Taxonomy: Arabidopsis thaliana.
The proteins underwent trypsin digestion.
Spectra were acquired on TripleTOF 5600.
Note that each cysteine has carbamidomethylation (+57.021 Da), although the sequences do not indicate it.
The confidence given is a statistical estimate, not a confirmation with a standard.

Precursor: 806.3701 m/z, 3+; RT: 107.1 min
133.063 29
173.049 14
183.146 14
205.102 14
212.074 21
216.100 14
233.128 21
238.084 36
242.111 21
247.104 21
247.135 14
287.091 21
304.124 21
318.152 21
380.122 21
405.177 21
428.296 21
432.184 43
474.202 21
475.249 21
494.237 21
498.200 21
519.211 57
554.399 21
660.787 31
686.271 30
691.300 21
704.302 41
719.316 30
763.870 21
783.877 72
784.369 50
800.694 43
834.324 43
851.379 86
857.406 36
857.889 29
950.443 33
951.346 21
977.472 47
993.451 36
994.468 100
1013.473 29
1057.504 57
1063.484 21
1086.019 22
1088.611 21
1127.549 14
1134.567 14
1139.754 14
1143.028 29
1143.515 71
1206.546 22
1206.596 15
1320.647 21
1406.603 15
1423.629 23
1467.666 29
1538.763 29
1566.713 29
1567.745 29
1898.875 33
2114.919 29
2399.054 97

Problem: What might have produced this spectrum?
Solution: SGPYGQTFRPDNFVFGQSGAGNN
Confidence: 99%
Next best: none close

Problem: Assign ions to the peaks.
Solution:
ion	m/z
y1+	133.06
int QS	216.10
b3+	242.11
y2+	247.10
y3+	304.12
b4+	405.18
y5+	432.18
int PDNF	474.20
y6+	519.21
b7+	691.30
y8+	704.30
b14++	783.88
precursor-NH3+++	800.69
y9-NH3+	834.32
y9+	851.38
b15++	857.41
y10+	950.44
b18++	993.45
b9+	994.47
b19-NH3++	1013.47
b20++	1057.50
b21++	1086.02
b22++	1143.03
b11+	1206.55
y14-NH3+	1406.60
y14+	1423.63
b13+	1467.67
b14+	1566.71
b17+	1898.88

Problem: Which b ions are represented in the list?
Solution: b3, b4, b7, b9, b11, b13, b14, b15, b17, b18, b20, b21 and b22.

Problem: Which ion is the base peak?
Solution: The peak at m/z 994.468 belongs to b9+, i.e. the first 9 residues (SGPYGQTFR), charge 1+.

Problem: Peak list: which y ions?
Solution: y1, y2, y3, y5, y6, y8, y9, y10 and y14.